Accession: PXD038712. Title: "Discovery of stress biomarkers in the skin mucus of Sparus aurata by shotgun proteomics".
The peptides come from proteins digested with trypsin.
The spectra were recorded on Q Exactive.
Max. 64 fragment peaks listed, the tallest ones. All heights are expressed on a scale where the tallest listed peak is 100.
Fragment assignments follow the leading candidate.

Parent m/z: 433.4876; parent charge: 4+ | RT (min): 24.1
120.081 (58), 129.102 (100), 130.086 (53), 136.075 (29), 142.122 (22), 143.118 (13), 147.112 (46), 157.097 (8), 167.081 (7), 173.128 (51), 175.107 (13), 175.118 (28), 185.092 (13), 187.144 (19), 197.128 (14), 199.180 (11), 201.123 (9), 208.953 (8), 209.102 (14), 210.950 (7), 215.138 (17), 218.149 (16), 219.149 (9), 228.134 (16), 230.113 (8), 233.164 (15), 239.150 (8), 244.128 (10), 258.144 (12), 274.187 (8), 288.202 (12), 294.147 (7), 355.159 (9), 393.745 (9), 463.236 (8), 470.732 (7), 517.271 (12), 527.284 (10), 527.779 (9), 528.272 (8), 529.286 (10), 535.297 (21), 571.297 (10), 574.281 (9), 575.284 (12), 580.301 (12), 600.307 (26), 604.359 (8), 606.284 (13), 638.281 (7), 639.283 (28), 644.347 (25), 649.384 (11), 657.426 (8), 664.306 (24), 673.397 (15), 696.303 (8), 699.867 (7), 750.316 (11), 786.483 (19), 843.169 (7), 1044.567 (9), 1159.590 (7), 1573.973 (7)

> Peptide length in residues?
The peptide has 14 residues.

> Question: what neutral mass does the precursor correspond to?
Result 1729.921 Da; calc: (m/z − 1.00728) × 4.

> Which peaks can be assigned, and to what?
{"y1": 147.112, "y5": 673.397, "y6": 786.483, "y6++": 393.745, "y8": 1044.567, "y9": 1159.590, "y9++": 580.301, "y10++": 644.347, "b2": 215.138, "y1-H2O": 129.102, "y1-NH3": 130.086, "y2-NH3": 258.144, "y9-H2O++": 571.297, "y11-NH3++": 699.867, "b2-H2O": 197.128, "a2": 187.144, "int. EIER": 528.272}

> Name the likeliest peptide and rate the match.
ITTQKDEEIERLQK (confidence 0.99)

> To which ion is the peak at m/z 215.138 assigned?
The m/z 215.138 peak is b2, meaning the first 2 residues (IT), charge 1+.

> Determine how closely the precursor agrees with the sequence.
That is an error of +0.2 ppm, since the calculated m/z is 433.4875.

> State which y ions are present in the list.
y1, y5, y6, y8, y9 and y10.

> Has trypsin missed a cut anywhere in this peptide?
2, namely after K5 and R11.